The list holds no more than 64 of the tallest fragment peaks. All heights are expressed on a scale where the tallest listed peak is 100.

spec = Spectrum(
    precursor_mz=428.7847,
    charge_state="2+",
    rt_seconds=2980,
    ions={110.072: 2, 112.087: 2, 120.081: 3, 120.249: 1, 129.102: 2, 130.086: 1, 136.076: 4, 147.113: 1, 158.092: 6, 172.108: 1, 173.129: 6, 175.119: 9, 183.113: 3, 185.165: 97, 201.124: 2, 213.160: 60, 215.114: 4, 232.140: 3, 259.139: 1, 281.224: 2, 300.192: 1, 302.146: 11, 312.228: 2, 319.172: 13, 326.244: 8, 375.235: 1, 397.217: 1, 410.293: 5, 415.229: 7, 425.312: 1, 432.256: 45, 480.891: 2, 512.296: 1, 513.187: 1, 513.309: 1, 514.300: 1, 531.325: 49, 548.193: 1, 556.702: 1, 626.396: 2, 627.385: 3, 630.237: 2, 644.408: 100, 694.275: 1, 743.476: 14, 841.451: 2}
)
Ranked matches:
- IVIVLSGR [0.99]
Calculated mass: 855.5542 Da
Precursor mass error: +0.8 ppm
From protein: 60S ribosomal protein L27 (RpL27, Q9VBN5)
Location: 10-17
Species: Drosophila melanogaster
What each peak is: imm(R-NH3) = 112.087, y1-NH3 = 158.092, internal LS-CO = 173.129, y1 = 175.119, internal LS-H2O = 183.113, a2 = 185.165, internal LS = 201.124, b2 = 213.160, y2-NH3 = 215.114, y2 = 232.140, internal VLS = 300.192, y3-NH3 = 302.146, internal VIV = 312.228, y3 = 319.172, b3 = 326.244, y4-NH3 = 415.229, b4 = 425.312, y4 = 432.256, y5-H2O = 513.309, y5-NH3 = 514.300, y5 = 531.325, y6-H2O = 626.396, y6-NH3 = 627.385, y6 = 644.408, y7 = 743.476

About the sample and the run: The sample originates from Drosophila melanogaster. Proteolysis was carried out with trypsin. Acquisition details: instrument Q Exactive, fragmentation HCD.